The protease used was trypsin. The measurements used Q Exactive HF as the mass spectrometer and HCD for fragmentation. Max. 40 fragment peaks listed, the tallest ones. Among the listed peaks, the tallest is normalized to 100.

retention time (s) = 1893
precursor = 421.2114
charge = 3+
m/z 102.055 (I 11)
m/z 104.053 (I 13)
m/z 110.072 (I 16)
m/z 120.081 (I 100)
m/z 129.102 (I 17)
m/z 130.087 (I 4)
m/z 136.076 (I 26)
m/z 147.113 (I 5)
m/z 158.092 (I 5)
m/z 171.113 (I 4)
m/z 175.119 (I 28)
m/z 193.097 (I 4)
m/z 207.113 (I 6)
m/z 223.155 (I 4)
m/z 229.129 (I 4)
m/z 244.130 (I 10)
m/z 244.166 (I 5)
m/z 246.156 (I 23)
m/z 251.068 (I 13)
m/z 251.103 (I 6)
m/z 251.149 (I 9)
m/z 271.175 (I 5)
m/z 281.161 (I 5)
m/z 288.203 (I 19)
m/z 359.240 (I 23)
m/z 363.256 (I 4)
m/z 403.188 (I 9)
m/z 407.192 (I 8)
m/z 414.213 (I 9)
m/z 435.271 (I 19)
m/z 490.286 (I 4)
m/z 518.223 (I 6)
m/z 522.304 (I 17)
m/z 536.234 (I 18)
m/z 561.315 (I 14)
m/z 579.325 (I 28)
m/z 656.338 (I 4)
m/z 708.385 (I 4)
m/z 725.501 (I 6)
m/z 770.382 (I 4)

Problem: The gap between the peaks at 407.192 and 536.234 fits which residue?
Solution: Between the peaks lies a gap of 129.042, matching glutamate (E), for which the residue mass is 129.043.

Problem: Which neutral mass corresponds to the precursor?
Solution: 1260.612 Da, where the mass equals 3 times (m/z − 1.00728).

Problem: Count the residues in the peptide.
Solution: The peptide has 10 residues.

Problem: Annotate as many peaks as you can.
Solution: 102.06 Imm-E, 120.08 Imm-F, 136.08 Imm-Y, 158.09 y1-NH3, 175.12 y1, 244.13 b2, 271.18 y2-NH3, 281.16 y5-H2O++, 288.20 y2, 407.19 b3, 435.27 y3, 518.22 b4-H2O, 522.30 y4, 536.23 b4, 561.32 y5-H2O, 579.33 y5, 708.39 y6-H2O

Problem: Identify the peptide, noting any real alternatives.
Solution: KDYEFGSFLR [secure, 99%]
Probably co-isolated: YLHLENMLAR [z=3] - 246.16 y2, 359.24 y3, 414.21 b3, 656.34 b5, 770.38 b6